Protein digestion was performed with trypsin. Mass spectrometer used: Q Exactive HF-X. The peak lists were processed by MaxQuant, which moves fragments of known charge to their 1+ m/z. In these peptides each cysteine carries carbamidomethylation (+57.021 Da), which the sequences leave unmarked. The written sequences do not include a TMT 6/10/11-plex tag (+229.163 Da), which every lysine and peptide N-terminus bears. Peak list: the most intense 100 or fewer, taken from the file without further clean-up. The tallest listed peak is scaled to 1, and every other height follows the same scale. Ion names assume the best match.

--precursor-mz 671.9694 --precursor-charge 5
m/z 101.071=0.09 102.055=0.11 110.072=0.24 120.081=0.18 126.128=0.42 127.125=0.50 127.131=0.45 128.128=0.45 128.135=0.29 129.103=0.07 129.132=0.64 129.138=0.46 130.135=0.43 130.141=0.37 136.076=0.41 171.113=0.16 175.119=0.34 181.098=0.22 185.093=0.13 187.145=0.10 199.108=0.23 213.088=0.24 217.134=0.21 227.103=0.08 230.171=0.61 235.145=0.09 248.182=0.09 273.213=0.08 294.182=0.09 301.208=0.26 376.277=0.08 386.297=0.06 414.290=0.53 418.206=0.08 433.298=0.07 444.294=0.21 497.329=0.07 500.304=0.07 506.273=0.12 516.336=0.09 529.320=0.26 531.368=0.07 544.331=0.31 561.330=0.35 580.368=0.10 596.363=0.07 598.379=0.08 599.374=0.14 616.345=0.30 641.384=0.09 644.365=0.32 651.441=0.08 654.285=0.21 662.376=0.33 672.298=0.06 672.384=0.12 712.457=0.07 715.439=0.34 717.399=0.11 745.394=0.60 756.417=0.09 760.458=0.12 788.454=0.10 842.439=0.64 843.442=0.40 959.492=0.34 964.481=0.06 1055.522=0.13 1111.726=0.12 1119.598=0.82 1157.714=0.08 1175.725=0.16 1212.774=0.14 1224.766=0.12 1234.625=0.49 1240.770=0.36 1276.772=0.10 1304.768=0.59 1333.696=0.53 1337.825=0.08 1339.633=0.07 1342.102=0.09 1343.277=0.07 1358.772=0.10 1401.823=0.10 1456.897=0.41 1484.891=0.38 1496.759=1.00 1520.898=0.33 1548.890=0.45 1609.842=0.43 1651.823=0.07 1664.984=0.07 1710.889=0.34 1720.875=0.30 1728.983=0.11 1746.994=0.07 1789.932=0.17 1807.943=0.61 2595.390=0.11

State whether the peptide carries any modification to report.
Yes, the peptide is modified: oxidation on M3.

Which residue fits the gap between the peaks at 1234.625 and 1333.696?
It works out to 99.071, which fits valine (V) (residue mass 99.068).

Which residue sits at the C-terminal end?
R, arginine.

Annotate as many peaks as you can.
175.119,y1
418.206,y3
1119.598,y7
1234.625,y8
1333.696,y9
1496.759,y10
1609.842,y11
1710.889,y12
1807.943,y13
2595.390,y18
301.208,b1
414.290,b2
561.330,b3
662.376,b4
1175.725,b7
1304.768,b8
1401.823,b9
1548.890,b10
1746.994,b12
1789.932,y13-H2O
497.329,b3-CH4SO
598.379,b4-CH4SO
644.365,b4-H2O
1111.726,b7-CH4SO
1157.714,b7-H2O
1240.770,b8-CH4SO
1337.825,b9-CH4SO
1484.891,b10-CH4SO
1728.983,b12-H2O
273.213,a1
386.297,a2
1276.772,a8
1520.898,a10
171.113,internal PT-CO
181.098,internal PT-H2O
199.108,internal PT
227.103,internal EP
544.331,internal GKE
641.384,internal GKEP
101.071,Q immonium
102.055,E immonium
120.081,F immonium
136.076,Y immonium
230.171,tag ion
126.128,tag reporter
127.125,tag reporter
127.131,tag reporter
128.128,tag reporter
128.135,tag reporter
129.132,tag reporter
129.138,tag reporter
130.135,tag reporter
130.141,tag reporter

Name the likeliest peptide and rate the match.
ALM(ox)TVGKEPFPTIYVDSQKENER [high]